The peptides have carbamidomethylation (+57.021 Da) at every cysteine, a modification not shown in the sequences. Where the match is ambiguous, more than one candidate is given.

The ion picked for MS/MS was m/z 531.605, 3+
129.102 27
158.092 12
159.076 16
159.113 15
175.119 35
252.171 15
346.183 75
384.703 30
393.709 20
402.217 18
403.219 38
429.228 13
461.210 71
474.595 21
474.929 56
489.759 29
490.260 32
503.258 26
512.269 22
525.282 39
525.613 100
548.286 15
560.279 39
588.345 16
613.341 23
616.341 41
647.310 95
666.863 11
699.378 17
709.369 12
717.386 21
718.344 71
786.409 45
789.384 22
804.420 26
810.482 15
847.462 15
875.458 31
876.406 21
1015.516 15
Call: SRTASLTSAASVDGNR
Match confidence: firm, 99%
Next best: nothing close
Formula: C62H109N23O26 | Share of listed intensity explained: 57% | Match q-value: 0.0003 | Source protein: Protein NDRG2 (NDRG2, Q9UN36) | Residues: 328-343 | Precursor neutral mass: 1591.793 Da | Residues whose order the peaks leave open: S1-S5, G14-N15
Annotated peaks: 158.09 is y(1)-17; 159.08 is int(AS); 175.12 is y(1); 346.18 is y(3); 393.71 is b(8)-18^2; 429.23 is b(9)-18^2; 461.21 is y(4); 503.26 is b(5); 560.28 is y(5); 588.35 is a(6); 616.34 is b(6); 647.31 is y(6); 699.38 is b(7)-18; 717.39 is b(7); 718.34 is y(7); 786.41 is b(8)-18; 789.38 is y(8); 804.42 is b(8); 847.46 is a(9); 875.46 is b(9); 1015.52 is b(11)-18

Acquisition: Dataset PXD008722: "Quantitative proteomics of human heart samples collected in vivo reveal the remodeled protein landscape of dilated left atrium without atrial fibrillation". The biological material was derived from Homo sapiens. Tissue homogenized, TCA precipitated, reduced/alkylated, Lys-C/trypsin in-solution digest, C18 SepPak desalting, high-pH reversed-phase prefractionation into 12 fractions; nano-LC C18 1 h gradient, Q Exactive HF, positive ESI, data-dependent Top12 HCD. Recorded for this sample: material: right atrium biopsy; clinical group: mitral valve regurgitation; fraction: 1. Enzymatic digestion was performed using trypsin. The spectra were recorded with HCD fragmentation.